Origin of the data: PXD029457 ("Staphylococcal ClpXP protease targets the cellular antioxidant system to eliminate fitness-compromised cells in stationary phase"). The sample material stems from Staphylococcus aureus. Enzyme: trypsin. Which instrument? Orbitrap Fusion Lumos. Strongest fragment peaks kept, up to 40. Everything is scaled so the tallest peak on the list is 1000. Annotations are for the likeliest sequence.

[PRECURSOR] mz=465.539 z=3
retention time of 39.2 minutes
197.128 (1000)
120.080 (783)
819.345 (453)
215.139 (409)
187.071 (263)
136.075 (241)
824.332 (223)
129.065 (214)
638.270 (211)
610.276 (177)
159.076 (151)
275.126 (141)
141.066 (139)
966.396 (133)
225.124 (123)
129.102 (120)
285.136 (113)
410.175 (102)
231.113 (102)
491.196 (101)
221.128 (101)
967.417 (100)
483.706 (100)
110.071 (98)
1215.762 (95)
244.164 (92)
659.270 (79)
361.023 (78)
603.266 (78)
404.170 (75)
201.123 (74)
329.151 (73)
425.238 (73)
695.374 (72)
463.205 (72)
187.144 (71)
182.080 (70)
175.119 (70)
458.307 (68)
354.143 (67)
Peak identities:
120.080: F immonium
819.345: y6
215.139: a2
136.075: Y immonium
966.396: y7
225.124: b2-H2O
410.175: y6++
491.196: int SEHH
483.706: y7++
110.071: H immonium
603.266: y4
404.170: int EHH
329.151: y2
182.080: y1
354.143: int SEH
Candidates:
* EIGEFSEHHFY | 0.99
Mods: none
Bonds covered: 5 of 10
Termini: one end was not made by the enzyme
Order not fixed by the main ion series: E1-E4, S6-E7